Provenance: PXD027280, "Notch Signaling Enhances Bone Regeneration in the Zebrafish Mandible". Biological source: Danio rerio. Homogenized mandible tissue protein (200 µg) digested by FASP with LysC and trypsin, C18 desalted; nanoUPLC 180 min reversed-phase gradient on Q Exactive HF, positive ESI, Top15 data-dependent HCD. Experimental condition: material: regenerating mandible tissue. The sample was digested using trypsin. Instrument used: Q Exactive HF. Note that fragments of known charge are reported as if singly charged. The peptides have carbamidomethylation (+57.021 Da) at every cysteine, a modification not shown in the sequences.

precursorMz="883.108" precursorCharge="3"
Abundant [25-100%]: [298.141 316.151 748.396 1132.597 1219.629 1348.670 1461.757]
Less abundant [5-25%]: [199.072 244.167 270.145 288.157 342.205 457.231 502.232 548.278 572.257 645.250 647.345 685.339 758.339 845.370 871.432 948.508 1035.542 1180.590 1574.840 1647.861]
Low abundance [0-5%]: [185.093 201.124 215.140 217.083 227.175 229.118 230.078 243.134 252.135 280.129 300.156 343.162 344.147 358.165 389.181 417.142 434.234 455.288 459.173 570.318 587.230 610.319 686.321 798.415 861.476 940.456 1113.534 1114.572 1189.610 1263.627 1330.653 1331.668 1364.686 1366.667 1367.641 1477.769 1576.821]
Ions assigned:
SP internal 185.09
b2-H2O 199.07
SL internal 201.12
LT internal 215.14
b2 217.08
LL internal 227.18
DL internal 229.12
LE internal 243.13
a3 288.16
b3-H2O 298.14
b3 316.15
LDL internal 342.21
DDL internal 344.15
WDD internal 417.14
y4 434.23
LDLL internal 455.29
DLDL internal 457.23
DDLD internal 459.17
b4 502.23
y5 548.28
y12++ 610.32
y6 647.35
y7 748.40
b7 845.37
y8 861.48
y9 948.51
y10 1035.54
y11 1132.60
y12 1219.63
y13-H2O 1330.65
y13-H2O 13C 1331.67
y13 1348.67
y14 1461.76
y15 1574.84
Top hit: [Acetyl]-SSVWDDLDLLLESPSSLTVNSTAR (0.99)
Calculated mass: 2646.3025 Da; Backbone bonds with an ion: 16 of 23; Protein: Annexin (anxa3b, A8E5E5); Protein positions: 2-25; Precursor neutral mass: 2646.302 Da